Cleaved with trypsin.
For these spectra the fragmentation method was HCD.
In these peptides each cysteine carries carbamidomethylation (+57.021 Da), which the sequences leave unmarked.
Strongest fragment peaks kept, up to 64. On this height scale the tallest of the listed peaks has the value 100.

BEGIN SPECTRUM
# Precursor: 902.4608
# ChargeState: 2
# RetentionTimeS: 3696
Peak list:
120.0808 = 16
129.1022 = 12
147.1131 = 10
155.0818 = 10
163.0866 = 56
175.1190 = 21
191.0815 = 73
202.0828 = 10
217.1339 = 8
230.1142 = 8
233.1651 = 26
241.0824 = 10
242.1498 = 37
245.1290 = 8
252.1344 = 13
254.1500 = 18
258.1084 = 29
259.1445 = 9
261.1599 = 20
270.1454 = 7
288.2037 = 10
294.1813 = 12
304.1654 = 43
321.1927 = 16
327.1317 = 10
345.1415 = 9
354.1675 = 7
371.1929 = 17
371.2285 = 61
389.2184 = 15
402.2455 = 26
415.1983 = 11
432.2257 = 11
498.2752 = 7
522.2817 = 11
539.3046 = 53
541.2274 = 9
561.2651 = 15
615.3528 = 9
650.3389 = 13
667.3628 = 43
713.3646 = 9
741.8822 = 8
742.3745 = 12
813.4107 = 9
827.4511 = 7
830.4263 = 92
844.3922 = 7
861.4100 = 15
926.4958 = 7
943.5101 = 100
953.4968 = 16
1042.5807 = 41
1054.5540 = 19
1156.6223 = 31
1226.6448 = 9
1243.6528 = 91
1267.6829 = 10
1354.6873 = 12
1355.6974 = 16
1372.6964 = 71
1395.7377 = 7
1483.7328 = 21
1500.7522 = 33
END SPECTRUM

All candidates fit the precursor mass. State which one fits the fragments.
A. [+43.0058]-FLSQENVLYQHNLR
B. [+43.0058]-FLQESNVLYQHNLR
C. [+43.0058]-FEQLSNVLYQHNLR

Answer: B

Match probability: 0.99
Fragment assignments:
mz,ion
943.51,y7
830.43,y6
1243.65,y10
191.08,b1
1372.70,y11
163.09,a1
539.30,y4
304.17,b2
667.36,y5
1042.58,y8
242.15,internal-LQ
1500.75,y12
1156.62,y9
258.11,internal-QE
402.25,y3
175.12,y1
1483.73,y12-NH3
371.19,internal-LQE
1355.70,y11-H2O M+1
120.08,imm. F
561.27,b4
861.41,b7
650.34,y5-NH3
1354.69,y11-H2O
742.37,y12-NH3(2+)
522.28,y4-NH3
415.20,b3-NH3
432.23,b3
202.08,internal-SN
327.13,internal-QES-H2O
288.20,y2
345.14,internal-QES
741.88,y12-H2O(2+)
230.11,internal-QE-CO